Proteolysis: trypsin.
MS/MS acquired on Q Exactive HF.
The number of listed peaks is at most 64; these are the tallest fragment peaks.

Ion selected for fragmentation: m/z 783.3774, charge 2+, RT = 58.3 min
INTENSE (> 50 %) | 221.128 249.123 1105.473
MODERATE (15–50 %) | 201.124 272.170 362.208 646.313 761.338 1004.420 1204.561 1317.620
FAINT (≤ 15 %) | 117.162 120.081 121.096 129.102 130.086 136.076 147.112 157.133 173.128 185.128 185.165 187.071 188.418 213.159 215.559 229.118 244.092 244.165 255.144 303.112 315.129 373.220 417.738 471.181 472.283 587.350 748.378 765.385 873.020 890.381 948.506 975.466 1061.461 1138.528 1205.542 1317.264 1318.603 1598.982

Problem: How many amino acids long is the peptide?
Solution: It contains 14 residues.

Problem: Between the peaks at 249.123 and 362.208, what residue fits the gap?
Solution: Between the peaks lies a gap of 113.085, matching leucine or isoleucine (L/I), for which the residue mass is 113.084.

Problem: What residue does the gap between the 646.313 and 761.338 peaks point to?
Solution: Gap 115.025: aspartate (D), residue mass 115.027.

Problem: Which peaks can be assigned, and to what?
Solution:
  120.081 immonium F
  173.128 internal-VT-CO
  185.165 internal-IV-CO
  201.124 internal-VT
  213.159 internal-IV
  221.128 a2
  244.092 internal-NE
  249.123 b2
  255.144 y2-NH3
  272.170 y2
  362.208 b3
  373.220 y3
  646.313 y6
  761.338 y7
  890.381 y8
  1004.420 y9
  1105.473 y10
  1317.620 y12

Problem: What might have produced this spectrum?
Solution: TFIVTNEDGSETPR
Conf.: 99%